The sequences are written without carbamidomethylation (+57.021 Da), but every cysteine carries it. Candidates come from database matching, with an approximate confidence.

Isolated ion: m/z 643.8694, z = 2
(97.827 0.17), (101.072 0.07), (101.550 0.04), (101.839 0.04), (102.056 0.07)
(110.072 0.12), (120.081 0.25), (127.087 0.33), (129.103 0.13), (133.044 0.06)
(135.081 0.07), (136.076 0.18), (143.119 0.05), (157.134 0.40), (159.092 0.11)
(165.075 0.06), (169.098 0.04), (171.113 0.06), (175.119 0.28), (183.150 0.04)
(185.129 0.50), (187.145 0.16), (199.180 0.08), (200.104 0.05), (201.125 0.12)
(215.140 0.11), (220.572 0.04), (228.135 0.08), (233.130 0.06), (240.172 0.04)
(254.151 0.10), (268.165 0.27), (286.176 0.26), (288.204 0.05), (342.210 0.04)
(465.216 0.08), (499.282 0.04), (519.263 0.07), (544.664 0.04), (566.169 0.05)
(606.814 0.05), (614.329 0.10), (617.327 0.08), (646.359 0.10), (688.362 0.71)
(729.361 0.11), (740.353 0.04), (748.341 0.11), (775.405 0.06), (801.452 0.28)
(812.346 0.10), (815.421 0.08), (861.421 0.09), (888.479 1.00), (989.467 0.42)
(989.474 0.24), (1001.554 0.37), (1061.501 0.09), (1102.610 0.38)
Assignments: 175.119 y1; 288.204 y2; 617.327 y5; 688.362 y6; 801.452 y7; 888.479 y8; 1001.554 y9; 1102.610 y10; 185.129 b2; 286.176 b3; 342.210 y3-NH3; 268.165 b3-H2O; 157.134 a2; 187.145 int LT-CO; 201.125 int LS; 215.140 int LT; 102.056 Imm-E
Plausible peptides:
  ALTLSLAEEALR, 0.99
Modifications: none
Molecular formula: C56H99N15O19
Calculated monoisotopic mass: 1285.7242 Da
Mass error: +0.1 ppm
Explained intensity: 55%
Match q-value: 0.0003
Protein's organism: Pseudomonas aeruginosa
Residues whose order the peaks leave open: A1-L2, E8-A10

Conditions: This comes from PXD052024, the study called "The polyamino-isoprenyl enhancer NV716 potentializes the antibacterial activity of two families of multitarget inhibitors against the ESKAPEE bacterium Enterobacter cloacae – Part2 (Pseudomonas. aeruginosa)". The sample was obtained from Pseudomonas aeruginosa BWHPSA046. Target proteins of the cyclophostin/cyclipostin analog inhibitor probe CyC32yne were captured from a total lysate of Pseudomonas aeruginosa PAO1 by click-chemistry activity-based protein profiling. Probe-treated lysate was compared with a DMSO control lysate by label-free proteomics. The sample: strain: PAO1; material: total cell lysate; extract: streptavidin enrichment of desthiobiotin-clicked proteins. Cleaved with trypsin. Spectra were acquired on Q Exactive Plus. The software merged each recognised isotope cluster into one peak at charge 1.